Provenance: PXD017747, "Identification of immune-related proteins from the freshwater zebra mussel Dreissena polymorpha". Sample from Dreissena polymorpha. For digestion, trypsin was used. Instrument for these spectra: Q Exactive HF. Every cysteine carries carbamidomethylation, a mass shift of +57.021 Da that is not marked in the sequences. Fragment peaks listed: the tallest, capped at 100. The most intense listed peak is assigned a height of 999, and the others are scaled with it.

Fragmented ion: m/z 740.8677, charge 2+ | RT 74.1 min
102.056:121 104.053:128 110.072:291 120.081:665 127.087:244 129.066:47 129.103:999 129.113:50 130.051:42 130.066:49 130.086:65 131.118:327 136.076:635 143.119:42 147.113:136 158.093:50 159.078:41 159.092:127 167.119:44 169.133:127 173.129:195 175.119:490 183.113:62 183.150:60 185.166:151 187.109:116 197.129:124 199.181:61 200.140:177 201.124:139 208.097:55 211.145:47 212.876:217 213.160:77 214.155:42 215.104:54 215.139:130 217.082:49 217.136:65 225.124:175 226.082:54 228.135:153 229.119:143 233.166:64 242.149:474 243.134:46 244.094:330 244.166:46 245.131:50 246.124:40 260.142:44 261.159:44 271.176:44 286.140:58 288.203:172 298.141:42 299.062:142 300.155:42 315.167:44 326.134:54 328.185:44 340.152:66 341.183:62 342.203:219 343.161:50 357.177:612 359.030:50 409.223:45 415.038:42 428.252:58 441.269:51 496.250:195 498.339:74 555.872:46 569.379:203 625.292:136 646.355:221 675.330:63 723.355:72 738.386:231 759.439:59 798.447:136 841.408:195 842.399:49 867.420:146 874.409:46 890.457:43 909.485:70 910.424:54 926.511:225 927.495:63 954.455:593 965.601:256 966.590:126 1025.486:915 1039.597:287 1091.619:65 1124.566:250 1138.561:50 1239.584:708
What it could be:
  LQDVASEIESSFR (confident)
Molecular formula: C63H101N17O24 | Theoretical neutral mass: 1479.7205 Da | Error: +0.2 ppm | Matched intensity: 39% | Cleavages seen: 10 of 12 | Protein match: Uncharacterized protein (DPMN_001399, A0A9D4MLB5) | Measured neutral mass: 1479.721 Da | Residues whose order the peaks leave open: L1-Q2, S11-F12
What each peak is: 175.119 y1 | 409.223 y3 | 496.250 y4 | 625.292 y5 | 738.386 y6 | 867.420 y7 | 954.455 y8 | 1025.486 y9 | 1124.566 y10 | 1239.584 y11 | 242.149 b2 | 357.177 b3 | 158.093 y1-NH3 | 675.330 y12-H2O++ | 225.124 b2-NH3 | 340.152 b3-NH3 | 214.155 a2 | 286.140 internal DVA | 343.161 internal QDV | 102.056 imm E | 120.081 imm F | 129.113 imm R